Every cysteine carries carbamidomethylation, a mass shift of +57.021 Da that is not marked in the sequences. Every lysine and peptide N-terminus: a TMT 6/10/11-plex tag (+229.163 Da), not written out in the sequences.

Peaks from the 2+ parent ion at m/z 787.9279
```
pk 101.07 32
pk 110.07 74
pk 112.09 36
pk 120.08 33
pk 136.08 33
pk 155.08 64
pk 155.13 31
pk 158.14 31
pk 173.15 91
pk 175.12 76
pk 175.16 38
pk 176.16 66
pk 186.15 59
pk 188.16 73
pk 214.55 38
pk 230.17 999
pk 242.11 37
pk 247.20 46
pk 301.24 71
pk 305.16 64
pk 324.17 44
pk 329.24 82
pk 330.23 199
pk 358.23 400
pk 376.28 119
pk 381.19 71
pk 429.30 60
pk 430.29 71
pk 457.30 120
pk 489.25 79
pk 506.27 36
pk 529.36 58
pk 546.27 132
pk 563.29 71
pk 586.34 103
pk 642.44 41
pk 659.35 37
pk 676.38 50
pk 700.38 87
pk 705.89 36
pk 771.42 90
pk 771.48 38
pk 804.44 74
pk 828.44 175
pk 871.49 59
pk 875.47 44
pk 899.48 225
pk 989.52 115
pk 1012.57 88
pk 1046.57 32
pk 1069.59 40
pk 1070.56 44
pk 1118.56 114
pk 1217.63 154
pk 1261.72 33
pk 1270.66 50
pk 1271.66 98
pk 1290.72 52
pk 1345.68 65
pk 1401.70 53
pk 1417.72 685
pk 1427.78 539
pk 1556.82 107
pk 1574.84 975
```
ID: QVENAGAIGPSRF (99%)
Modifications: only the fixed ones
Precursor error: -0.2 ppm
Share of listed intensity explained: 60%
Cleavages seen: 9 of 12
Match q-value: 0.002
Species: Homo sapiens
Specificity: one end was not made by the enzyme
What each peak is: immonium Q (101.07), immonium R-17 (112.09), immonium F (120.08), cleaved tag (230.17), int GPS (242.11), y2-17 (305.16), a1 (330.23), b1 (358.23), a2 (429.30), b2 (457.30), y4-17 (489.25), y4 (506.27), y5-17 (546.27), y5 (563.29), b3 (586.34), y6-17 (659.35), y6 (676.38), b4 (700.38), b5 (771.42), y8 (804.44), b6 (828.44), a7 (871.49), y9 (875.47), b7 (899.48), y10 (989.52), b8 (1012.57), b9 (1069.59), y11 (1118.56), y12 (1217.63), precursor (1574.84)

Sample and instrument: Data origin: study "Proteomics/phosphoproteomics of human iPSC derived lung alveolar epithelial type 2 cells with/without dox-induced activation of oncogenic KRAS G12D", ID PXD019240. The biological source of the sample is Homo sapiens. Recorded for this sample: strain: iPSC line with NKX2-1 GFP and SFTPC tdTomato reporters; material: iPSC-derived alveolar epithelial type 2 cells; genotype: doxycycline-inducible KRAS G12D in AAVS1; extract: whole proteome; tmt mix: doxycycline vs vehicle. The digest was prepared with trypsin. Acquisition instrument: Q Exactive HF-X. These are deconvoluted peaks, so an ion of higher charge, the precursor included, can appear at its 1+ m/z.